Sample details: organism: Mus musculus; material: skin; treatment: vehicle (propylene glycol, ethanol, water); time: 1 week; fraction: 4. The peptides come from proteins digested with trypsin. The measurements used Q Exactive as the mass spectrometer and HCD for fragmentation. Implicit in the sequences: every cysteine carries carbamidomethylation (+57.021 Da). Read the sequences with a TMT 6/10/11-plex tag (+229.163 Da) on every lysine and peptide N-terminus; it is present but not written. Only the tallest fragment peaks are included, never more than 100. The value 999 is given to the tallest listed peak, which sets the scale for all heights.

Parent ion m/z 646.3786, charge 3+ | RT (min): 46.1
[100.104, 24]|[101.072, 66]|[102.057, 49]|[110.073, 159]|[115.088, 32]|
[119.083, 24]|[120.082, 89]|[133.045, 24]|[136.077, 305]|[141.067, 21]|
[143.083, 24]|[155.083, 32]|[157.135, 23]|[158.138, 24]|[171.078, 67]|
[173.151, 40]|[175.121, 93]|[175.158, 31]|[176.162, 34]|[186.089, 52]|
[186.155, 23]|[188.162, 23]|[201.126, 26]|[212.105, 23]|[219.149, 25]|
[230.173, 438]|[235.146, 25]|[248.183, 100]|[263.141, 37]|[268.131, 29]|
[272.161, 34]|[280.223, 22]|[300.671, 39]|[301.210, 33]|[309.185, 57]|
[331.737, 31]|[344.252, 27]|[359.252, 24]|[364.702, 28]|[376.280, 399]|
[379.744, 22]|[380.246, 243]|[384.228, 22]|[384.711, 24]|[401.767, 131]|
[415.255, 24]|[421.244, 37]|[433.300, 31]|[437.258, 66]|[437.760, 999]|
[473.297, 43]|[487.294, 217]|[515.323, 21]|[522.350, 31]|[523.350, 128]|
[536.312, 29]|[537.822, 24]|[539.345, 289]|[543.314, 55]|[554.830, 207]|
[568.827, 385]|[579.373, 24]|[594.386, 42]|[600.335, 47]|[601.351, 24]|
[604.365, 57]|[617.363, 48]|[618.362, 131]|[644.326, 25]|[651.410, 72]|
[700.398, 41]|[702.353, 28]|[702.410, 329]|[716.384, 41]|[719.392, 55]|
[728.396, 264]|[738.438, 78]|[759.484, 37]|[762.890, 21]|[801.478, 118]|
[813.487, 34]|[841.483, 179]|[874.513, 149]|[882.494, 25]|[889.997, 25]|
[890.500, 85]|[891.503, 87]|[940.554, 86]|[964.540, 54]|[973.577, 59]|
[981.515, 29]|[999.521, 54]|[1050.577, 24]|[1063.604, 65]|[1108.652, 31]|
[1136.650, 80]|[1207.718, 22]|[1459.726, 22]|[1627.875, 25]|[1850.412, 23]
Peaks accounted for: 376.280 is y1 +K, 539.345 is y2 +Y, 702.410 is y3 +Y, 801.478 is y4 +V, 964.540 is y5 +Y, 1063.604 is y6 +V, 759.484 is b3 +KGD, 380.246 is b3++, 874.513 is b4 +D, 437.760 is b4++, 973.577 is b5 +V, 487.294 is b5++, 1136.650 is b6 +Y, 568.827 is b6++, 618.362 is b7++ +V, 359.252 is y1-NH3, 1108.652 is a6, 235.146 is internal VY-CO, 263.141 is internal VY, 136.077 is Imm-Y, 230.173 is cleaved tag
Peptide call: KGDDVYVYYK
Est. probability: 99%
PTMs: only the fixed ones | Elemental formula: C83[13C]12H144N15[15N]3O24 | Theoretical neutral mass: 1936.0914 Da | Matched intensity: 53% | Backbone bonds with an ion: 7 of 9 | From protein: Transport and Golgi organization protein 1 homolog (Mia3, Q8BI84) | Measured neutral mass: 1936.114 Da | Order not shown by the fragments: K1-D3
Another precursor seems to contribute: QGQGQLVTCSGAFK, 3+, precursor 647.03. Ions: 415.255 is b2, 523.350 is y2, 543.314 is b3, 594.386 is y3, 600.335 is b4, 651.410 is y4, 728.396 is b5, 738.438 is y5, 841.483 is b6, 940.554 is b7, 999.521 is y7